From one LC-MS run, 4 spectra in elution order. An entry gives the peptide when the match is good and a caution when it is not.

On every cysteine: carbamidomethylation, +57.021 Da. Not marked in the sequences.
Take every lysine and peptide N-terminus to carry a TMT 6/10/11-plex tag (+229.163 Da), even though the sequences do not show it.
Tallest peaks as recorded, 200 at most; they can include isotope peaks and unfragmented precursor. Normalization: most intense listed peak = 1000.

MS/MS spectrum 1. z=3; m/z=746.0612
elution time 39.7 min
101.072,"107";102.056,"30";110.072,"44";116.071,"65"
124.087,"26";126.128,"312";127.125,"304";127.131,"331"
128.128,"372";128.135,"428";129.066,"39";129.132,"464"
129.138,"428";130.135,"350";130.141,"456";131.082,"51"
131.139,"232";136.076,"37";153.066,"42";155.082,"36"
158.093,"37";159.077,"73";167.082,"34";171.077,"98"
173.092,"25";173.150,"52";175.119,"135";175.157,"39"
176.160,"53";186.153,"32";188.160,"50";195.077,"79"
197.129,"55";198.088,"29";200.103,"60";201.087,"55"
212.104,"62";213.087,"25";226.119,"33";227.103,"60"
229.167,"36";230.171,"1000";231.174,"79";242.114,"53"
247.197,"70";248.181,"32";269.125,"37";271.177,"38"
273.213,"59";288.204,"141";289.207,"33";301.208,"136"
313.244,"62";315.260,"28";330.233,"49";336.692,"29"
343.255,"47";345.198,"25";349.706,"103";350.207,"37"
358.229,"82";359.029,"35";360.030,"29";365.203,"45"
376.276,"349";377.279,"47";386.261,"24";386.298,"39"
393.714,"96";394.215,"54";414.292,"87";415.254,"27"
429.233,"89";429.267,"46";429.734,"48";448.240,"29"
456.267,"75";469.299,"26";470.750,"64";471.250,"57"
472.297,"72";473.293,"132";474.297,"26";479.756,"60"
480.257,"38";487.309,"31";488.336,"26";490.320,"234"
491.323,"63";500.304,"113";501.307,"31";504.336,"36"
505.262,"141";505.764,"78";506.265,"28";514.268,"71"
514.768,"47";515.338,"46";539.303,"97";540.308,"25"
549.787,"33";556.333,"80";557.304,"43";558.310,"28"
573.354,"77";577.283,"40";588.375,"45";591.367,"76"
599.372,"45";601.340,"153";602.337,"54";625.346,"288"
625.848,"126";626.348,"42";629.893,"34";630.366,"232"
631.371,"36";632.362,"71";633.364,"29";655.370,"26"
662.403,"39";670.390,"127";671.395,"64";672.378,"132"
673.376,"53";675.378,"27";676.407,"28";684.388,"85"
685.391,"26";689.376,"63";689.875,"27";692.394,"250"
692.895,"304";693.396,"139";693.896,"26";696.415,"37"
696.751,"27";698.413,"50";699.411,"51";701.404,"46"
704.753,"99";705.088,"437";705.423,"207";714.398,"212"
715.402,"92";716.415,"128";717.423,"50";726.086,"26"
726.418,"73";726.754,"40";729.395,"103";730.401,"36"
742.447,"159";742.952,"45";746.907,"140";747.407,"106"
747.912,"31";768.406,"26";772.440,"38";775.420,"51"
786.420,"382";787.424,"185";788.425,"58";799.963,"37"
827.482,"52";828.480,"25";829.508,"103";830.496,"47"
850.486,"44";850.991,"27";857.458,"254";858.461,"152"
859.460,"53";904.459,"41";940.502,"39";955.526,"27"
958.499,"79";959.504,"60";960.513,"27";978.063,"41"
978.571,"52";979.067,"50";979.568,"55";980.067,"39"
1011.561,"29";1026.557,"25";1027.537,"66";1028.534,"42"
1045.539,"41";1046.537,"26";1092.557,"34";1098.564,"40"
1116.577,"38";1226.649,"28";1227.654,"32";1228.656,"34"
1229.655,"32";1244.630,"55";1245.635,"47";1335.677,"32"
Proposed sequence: LEEAGGASAGQREGCRK picked at isotope +2 - 70%; or LEEAGGASAGQ[Deamidated]REGCRK picked at isotope +1 - 20%
The 1 Da shift has two readings: isotope or deamidation.
Observed mass: 2235.162 Da (M+2 peak)
Explained peaks (first sequence): 376.276 y(1), 343.255 b(1), 472.297 b(2), 601.340 b(3), 672.378 b(4), 729.395 b(5), 786.420 b(6), 857.458 b(7), 675.378 y(3)-NH3, 768.406 b(6)-H2O, 315.260 a(1), 701.404 a(5), 101.072 imm. Q, 102.056 imm. E, 230.171 cleaved tag, 126.128 reporter ion, 127.125 reporter ion, 127.131 reporter ion, 128.128 reporter ion, 128.135 reporter ion, 129.132 reporter ion, 129.138 reporter ion, 130.135 reporter ion, 130.141 reporter ion, 131.139 reporter ion, 231.174 cleaved tag M+1, 377.279 y(1) M+1, 673.376 b(4) M+1, 730.401 b(5) M+1, 787.424 b(6) M+1, 788.425 b(6) M+2, 858.461 b(7) M+1, 859.460 b(7) M+2

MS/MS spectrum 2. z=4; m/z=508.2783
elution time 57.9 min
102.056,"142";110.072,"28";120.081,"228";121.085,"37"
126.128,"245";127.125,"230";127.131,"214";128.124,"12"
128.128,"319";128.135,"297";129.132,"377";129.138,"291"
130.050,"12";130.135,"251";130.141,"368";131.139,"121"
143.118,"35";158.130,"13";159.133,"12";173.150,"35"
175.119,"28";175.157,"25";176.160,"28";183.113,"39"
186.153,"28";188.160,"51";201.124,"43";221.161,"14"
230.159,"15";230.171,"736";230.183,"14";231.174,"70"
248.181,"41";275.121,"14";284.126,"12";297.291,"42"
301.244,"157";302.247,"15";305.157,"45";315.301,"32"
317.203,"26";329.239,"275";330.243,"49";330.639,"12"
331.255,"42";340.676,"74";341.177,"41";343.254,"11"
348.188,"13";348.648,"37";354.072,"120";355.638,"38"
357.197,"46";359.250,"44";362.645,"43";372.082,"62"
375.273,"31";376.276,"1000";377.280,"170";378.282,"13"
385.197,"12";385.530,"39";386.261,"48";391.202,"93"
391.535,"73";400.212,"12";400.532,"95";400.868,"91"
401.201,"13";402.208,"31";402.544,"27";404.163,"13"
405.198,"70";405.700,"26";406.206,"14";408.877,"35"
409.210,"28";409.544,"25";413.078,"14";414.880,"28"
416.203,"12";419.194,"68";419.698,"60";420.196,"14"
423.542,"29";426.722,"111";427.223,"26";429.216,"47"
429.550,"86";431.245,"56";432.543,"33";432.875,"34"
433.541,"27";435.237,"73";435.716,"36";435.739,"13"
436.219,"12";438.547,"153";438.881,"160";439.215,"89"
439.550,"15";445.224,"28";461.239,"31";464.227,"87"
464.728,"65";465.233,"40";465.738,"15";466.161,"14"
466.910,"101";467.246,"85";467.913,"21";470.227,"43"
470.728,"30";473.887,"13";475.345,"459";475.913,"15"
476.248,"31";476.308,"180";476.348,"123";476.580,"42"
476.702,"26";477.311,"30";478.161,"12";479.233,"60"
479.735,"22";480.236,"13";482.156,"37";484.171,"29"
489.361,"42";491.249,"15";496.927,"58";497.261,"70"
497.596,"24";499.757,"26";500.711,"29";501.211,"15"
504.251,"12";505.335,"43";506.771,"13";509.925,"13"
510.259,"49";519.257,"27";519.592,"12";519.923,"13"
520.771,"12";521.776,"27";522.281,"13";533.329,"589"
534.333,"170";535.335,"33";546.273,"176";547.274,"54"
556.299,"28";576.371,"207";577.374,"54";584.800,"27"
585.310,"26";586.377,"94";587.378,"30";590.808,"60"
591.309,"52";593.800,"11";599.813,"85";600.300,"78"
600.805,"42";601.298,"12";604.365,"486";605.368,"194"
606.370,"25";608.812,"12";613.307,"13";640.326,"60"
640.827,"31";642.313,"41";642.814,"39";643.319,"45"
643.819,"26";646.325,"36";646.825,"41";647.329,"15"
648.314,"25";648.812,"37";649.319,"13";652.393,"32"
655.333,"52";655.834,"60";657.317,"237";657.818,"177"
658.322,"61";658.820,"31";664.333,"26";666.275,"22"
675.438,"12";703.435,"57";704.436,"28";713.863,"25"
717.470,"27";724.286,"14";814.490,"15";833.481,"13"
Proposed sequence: VFGAVESLENLEVK + a calcium ion in place of two protons (+37.947 Da) (site open) - 90%
Observed mass: 2029.084 Da
Explained peaks: 376.276 y(1), 475.345 y(2), 717.470 y(4), 499.757 y(6)^2, 556.299 y(7)^2, 599.813 y(8)^2, 664.333 y(9)^2, 713.863 y(10)^2, 329.239 b(1), 476.308 b(2), 533.329 b(3), 604.365 b(4), 703.435 b(5), 359.250 y(1)-NH3, 586.377 y(3)-H2O, 814.490 y(5)-NH3, 590.808 y(8)-H2O^2, 655.333 y(9)-H2O^2, 301.244 a(1), 505.335 a(3), 576.371 a(4), 675.438 a(5), 183.113 int SL-H2O, 201.124 int SL, 482.156 int SLE[Cation:Ca]N, 102.056 imm. E, 120.081 imm. F, 230.171 cleaved tag, 126.128 reporter ion, 127.125 reporter ion, 127.131 reporter ion, 128.124 reporter ion, 128.128 reporter ion, 128.135 reporter ion, 129.132 reporter ion, 129.138 reporter ion, 130.135 reporter ion, 130.141 reporter ion, 131.139 reporter ion, 121.085 imm. F M+1, 231.174 cleaved tag M+1, 302.247 a(1) M+1, 330.243 b(1) M+1, 377.280 y(1) M+1, 378.282 y(1) M+2, 534.333 b(3) M+1, 535.335 b(3) M+2, 577.374 a(4) M+1, 587.378 y(3)-H2O M+1, 591.309 y(8)-H2O^2 M+1, 605.368 b(4) M+1, 606.370 b(4) M+2, 655.834 y(9)-H2O^2 M+1, 704.436 b(5) M+1

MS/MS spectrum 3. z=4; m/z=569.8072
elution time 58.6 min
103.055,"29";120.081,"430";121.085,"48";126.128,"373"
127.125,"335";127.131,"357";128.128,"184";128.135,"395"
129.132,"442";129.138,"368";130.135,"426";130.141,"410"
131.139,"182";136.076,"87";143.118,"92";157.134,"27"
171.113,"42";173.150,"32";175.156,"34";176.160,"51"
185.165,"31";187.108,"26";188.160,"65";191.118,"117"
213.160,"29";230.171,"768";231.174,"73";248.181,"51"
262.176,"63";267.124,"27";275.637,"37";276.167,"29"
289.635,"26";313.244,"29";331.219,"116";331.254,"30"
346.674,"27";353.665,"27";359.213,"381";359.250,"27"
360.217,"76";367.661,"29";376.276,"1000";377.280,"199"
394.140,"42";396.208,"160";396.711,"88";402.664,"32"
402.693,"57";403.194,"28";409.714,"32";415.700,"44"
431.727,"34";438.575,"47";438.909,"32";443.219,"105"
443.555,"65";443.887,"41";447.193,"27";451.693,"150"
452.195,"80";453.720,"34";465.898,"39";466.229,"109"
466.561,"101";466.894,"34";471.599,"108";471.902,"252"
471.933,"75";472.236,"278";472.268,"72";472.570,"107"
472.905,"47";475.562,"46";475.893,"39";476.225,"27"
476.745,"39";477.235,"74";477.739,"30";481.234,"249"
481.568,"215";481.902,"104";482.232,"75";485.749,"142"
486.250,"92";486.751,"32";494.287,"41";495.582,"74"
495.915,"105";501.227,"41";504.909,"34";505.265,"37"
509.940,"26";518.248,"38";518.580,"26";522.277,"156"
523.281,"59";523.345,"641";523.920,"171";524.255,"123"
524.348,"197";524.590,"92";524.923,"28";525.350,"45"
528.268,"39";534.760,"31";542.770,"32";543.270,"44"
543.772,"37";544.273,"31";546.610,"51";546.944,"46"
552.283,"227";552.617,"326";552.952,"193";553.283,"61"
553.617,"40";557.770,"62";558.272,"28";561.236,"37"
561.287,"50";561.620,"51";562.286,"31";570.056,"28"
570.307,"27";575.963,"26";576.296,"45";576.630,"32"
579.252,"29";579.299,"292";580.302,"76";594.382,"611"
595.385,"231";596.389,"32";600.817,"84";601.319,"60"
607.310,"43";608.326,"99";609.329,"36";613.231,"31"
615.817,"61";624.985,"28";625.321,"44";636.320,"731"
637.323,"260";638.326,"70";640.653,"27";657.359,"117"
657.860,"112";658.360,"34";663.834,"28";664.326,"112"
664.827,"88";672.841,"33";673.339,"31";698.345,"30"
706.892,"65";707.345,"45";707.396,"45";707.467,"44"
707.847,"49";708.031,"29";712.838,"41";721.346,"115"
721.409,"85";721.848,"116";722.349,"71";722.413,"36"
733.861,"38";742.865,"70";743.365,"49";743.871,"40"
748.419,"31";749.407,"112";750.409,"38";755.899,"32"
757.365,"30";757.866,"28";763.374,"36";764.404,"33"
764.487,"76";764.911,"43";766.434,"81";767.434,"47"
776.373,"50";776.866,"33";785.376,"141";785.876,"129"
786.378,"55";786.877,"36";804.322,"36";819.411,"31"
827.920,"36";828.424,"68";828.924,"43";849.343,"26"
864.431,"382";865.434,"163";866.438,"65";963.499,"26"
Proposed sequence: no confident match
Observed mass: 2275.200 Da

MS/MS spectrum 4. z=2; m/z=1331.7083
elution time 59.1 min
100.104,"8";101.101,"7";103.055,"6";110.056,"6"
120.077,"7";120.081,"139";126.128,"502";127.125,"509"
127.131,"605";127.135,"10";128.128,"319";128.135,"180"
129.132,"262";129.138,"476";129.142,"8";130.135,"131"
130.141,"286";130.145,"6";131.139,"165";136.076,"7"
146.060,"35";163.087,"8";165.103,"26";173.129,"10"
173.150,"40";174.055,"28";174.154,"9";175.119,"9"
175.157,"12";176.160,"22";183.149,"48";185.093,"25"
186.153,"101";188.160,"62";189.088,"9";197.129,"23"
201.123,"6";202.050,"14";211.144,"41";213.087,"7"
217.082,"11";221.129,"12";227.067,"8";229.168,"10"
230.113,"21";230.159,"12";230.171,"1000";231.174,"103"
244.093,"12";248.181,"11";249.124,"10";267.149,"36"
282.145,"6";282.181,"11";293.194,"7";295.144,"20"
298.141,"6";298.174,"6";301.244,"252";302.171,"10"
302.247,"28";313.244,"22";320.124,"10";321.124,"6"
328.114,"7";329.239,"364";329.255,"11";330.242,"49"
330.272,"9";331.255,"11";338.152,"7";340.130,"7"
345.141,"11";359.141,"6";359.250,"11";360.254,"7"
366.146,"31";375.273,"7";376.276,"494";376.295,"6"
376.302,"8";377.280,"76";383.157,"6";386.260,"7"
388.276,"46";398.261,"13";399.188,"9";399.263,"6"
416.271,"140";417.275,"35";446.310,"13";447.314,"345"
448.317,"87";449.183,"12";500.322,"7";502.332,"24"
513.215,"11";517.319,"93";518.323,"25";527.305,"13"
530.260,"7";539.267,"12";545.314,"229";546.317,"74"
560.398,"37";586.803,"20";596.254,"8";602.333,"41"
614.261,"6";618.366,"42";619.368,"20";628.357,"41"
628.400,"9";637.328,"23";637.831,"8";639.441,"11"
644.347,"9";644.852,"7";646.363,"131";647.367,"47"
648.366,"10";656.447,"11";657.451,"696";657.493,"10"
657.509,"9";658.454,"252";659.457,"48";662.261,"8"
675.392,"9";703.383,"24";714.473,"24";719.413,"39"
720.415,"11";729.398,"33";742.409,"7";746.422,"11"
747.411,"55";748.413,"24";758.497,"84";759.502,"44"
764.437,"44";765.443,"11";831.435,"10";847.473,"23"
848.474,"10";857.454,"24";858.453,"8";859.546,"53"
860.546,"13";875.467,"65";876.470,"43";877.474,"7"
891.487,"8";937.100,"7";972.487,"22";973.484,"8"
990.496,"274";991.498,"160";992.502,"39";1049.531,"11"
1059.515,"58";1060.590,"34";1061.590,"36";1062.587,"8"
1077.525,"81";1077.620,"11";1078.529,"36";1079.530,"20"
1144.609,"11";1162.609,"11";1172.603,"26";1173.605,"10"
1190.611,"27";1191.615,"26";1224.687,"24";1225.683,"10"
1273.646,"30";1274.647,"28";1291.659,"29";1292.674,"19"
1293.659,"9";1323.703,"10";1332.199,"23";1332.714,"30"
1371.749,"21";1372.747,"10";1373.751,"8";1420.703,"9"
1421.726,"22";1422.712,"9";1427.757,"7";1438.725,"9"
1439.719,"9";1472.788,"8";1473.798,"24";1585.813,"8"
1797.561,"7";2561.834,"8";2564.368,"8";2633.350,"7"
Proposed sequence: VSETTQDSLTFFW[Dioxidation]TTPLAK - 90%
Share of listed intensity explained: 89%; Bonds covered: 18 of 18; Observed mass: 2661.402 Da
Explained peaks: 376.276 y(1), 447.314 y(2), 560.398 y(3), 657.451 y(4), 758.497 y(5), 859.546 y(6), 1077.620 y(7), 1224.687 y(8), 1371.749 y(9), 329.239 b(1), 416.271 b(2), 545.314 b(3), 646.363 b(4), 747.411 b(5), 875.467 b(6), 990.496 b(7), 1077.525 b(8), 1190.611 b(9), 1291.659 b(10), 1438.725 b(11), 359.250 y(1)-NH3, 639.441 y(4)-H2O, 1060.590 y(7)-NH3, 398.261 b(2)-H2O, 527.305 b(3)-H2O, 628.357 b(4)-H2O, 729.398 b(5)-H2O, 857.454 b(6)-H2O, 972.487 b(7)-H2O, 1059.515 b(8)-H2O, 1172.603 b(9)-H2O, 1273.646 b(10)-H2O, 301.244 a(1), 388.276 a(2), 517.319 a(3), 618.366 a(4), 719.413 a(5), 847.473 a(6), 1049.531 a(8), 1162.609 a(9), 173.129 int SL-CO, 183.149 int PL-CO, 189.088 int SE-CO, 201.123 int SL, 211.144 int PL, 217.082 int SE, 221.129 int TF-CO, 230.113 int TQ, 244.093 int QD, 249.124 int TF, 267.149 int FF-CO, 282.181 int PLA, 295.144 int FF, 302.171 int SLT, 320.124 int W[Dioxidation]T, 338.152 int FW[Dioxidation]-CO, 345.141 int TQD, 366.146 int FW[Dioxidation], 513.215 int FFW[Dioxidation], 614.261 int TFFW[Dioxidation], 120.081 imm. F, 230.171 cleaved tag, 126.128 reporter ion, 127.125 reporter ion, 127.131 reporter ion, 127.135 reporter ion, 128.128 reporter ion, 128.135 reporter ion, 129.132 reporter ion, 129.138 reporter ion, 129.142 reporter ion, 130.135 reporter ion, 130.141 reporter ion, 130.145 reporter ion, 131.139 reporter ion, 231.174 cleaved tag M+1, 302.247 a(1) M+1, 330.242 b(1) M+1, 377.280 y(1) M+1, 399.263 b(2)-H2O M+1, 417.275 b(2) M+1, 448.317 y(2) M+1, 518.323 a(3) M+1, 546.317 b(3) M+1, 619.368 a(4) M+1, 647.367 b(4) M+1, 648.366 b(4) M+2, 658.454 y(4) M+1, 659.457 y(4) M+2, 720.415 a(5) M+1, 748.413 b(5) M+1, 759.502 y(5) M+1, 848.474 a(6) M+1, 858.453 b(6)-H2O M+1, 860.546 y(6) M+1, 876.470 b(6) M+1, 877.474 b(6) M+2, 973.484 b(7)-H2O M+1, 991.498 b(7) M+1, 992.502 b(7) M+2, 1061.590 y(7)-NH3 M+1, 1062.587 y(7)-NH3 M+2, 1078.529 b(8) M+1, 1079.530 b(8) M+2, 1173.605 b(9)-H2O M+1, 1191.615 b(9) M+1, 1225.683 y(8) M+1, 1274.647 b(10)-H2O M+1, 1372.747 y(9) M+1, 1373.751 y(9) M+2, 1439.719 b(11) M+1

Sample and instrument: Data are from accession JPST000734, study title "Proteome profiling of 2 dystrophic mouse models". The sample material stems from Mus musculus. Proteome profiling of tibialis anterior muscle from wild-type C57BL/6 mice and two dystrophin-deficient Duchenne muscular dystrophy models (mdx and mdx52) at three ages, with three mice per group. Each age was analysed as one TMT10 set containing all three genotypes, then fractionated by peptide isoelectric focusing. Sample conditions: strain: C57BL/6 background; material: tibialis anterior muscle; health: mixed: healthy and Duchenne muscular dystrophy models; multiplexed genotypes: wild type, mdx, mdx52 (3 mice each); fraction: IEF fraction 36. The peptides come from proteins digested with trypsin. Instrument: Q Exactive, HCD.